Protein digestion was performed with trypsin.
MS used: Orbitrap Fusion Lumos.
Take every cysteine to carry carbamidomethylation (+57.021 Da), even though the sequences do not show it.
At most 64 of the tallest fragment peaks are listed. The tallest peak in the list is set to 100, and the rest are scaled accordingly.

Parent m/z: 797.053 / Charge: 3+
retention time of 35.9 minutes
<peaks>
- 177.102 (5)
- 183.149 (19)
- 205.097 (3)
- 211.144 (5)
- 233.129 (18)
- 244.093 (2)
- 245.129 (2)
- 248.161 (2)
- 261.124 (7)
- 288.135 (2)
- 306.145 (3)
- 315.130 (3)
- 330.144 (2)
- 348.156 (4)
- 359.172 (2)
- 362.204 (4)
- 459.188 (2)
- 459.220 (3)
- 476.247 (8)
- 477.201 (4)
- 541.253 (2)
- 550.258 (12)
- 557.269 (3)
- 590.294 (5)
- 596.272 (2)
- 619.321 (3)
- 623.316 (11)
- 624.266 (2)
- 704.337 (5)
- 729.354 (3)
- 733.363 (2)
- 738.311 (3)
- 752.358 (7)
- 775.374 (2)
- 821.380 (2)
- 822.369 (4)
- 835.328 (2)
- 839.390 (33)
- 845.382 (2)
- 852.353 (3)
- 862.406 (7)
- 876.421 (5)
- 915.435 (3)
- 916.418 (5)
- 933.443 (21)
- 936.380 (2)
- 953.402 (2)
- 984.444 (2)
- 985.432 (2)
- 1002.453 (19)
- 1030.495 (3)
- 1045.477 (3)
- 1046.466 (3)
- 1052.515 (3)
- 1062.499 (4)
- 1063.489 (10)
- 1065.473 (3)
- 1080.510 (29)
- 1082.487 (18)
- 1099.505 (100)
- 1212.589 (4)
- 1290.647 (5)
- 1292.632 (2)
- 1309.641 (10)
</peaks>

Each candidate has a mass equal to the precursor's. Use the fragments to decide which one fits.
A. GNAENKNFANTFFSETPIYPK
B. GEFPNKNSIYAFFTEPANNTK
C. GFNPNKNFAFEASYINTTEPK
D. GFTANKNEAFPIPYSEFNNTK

D
Matched b and y fragment ions: 0 for A, 3 for B, 2 for C and 19 for D.

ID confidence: 99%
Peak annotations: 248.161 is y2 | 362.204 is y3 | 476.247 is y4 | 623.316 is y5 | 752.358 is y6 | 839.390 is y7 | 1002.453 is y8 | 1099.505 is y9 | 550.258 is y9²⁺ | 1212.589 is y10 | 1309.641 is y11 | 205.097 is b2 | 306.145 is b3 | 619.321 is b6 | 733.363 is b7 | 862.406 is b8 | 933.443 is b9 | 1080.510 is b10 | 1290.647 is b12 | 459.220 is y4-NH3 | 821.380 is y7-H2O | 822.369 is y7-NH3 | 984.444 is y8-H2O | 985.432 is y8-NH3 | 1082.487 is y9-NH3 | 541.253 is y9-H2O²⁺ | 288.135 is b3-H2O | 359.172 is b4-H2O | 845.382 is b8-NH3 | 915.435 is b9-H2O | 916.418 is b9-NH3 | 1062.499 is b10-H2O | 1063.489 is b10-NH3 | 177.102 is a2 | 1052.515 is a10 | 183.149 is int(PI-CO) | 211.144 is int(PI) | 233.129 is int(PY-CO) | 244.093 is int(NE) | 245.129 is int(FP) | 261.124 is int(PY) | 315.130 is int(NEA) | 330.144 is int(EAF-H2O) | 348.156 is int(EAF) | 477.201 is int(PYSE) | 624.266 is int(PYSEF) | 738.311 is int(PYSEFN)